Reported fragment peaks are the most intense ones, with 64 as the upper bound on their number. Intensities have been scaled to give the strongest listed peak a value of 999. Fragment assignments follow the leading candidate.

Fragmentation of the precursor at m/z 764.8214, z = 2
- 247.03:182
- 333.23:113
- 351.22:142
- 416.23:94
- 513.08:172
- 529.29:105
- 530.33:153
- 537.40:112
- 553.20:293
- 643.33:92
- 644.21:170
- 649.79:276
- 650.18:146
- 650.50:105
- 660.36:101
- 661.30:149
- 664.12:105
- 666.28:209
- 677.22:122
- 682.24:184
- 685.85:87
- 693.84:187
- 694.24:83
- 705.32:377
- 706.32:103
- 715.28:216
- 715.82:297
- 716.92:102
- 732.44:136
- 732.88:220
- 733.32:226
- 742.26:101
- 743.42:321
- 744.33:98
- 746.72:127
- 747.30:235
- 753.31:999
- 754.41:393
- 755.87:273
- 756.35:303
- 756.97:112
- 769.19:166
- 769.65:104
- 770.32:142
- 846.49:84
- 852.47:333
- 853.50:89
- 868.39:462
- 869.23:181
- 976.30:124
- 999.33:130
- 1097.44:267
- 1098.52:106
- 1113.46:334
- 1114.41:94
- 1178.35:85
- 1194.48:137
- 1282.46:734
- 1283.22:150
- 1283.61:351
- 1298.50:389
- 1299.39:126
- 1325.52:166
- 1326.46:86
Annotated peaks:
351.22  y3 +M[+15.9949]GK
553.20  y5 +SD
682.24  y6 +E
769.19  y7 +S
868.39  y8 +V
999.33  y9 +M
1113.46  y10 +N
1298.50  y12 +GQ
649.79  y12++
715.28  y13++ +M
416.23  b4
530.33  b5 +N
661.30  b6 +M
976.30  b9 +VSE
1178.35  b11 +SD
1325.52  b12 +M[+15.9949]
643.33  b6-H2O
644.21  b6-NH3
742.26  b7-H2O
755.87  prec-H2O++
869.23  y8 M+1
1114.41  y10 M+1
1299.39  y12 M+1
1326.46  b12 M+1
Top hit: VMGQNMVSESDM[+15.9949]GK (very strong)
Formula: C59H101N17O24S3; Precursor error: -5.6 ppm; Source protein: NAD-dependent epimerase/dehydratase domain-containing protein (AB1Y20_003681, A0AB34J5H8); Protein positions: 348-361; Taxon: Prymnesium parvum; Neutral mass: 1527.628 Da

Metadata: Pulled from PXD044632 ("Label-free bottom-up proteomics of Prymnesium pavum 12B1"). Sample origin: Prymnesium parvum. enzyme=trypsin. The instrument was Orbitrap Fusion, and the fragmentation method was CID. Fragments were measured at unit resolution, so match them within 0.5 m/z.